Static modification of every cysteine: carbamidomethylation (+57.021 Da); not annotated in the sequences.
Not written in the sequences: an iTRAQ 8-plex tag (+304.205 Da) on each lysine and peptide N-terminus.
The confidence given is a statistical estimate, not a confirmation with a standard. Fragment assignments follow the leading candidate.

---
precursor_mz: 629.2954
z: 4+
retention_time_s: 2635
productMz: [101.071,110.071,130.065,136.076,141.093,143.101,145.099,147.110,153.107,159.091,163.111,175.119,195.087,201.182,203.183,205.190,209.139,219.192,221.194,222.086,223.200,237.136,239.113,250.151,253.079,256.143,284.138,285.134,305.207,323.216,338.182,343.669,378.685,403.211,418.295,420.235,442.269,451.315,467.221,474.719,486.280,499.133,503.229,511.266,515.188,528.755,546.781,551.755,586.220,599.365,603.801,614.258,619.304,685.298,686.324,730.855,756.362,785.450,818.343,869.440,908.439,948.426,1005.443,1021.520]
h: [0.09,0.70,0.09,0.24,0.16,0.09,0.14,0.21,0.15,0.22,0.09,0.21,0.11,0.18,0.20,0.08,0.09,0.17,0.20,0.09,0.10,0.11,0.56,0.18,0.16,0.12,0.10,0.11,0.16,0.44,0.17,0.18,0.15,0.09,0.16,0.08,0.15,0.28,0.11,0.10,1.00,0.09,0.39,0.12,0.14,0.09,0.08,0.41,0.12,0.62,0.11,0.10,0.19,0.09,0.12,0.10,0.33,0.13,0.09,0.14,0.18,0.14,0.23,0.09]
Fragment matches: 818.343 y6; 1021.520 b6; 511.266 b6 2+; 546.781 b7 2+; 603.801 b8 2+; 730.855 b11-H2O 2+; 101.071 immonium Q; 110.071 immonium H; 136.076 immonium Y; 159.091 immonium W
Best match: THVEYSANQGSFADDFHVW, 35%

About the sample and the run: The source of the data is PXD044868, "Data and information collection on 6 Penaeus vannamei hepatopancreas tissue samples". In terms of species, the sample is from Penaeus vannamei. Experimental condition: material: hepatopancreas; treatment: white spot syndrome virus infection; time: 12 h post infection. The digesting enzyme was trypsin. The instrument used was Q Exactive HF.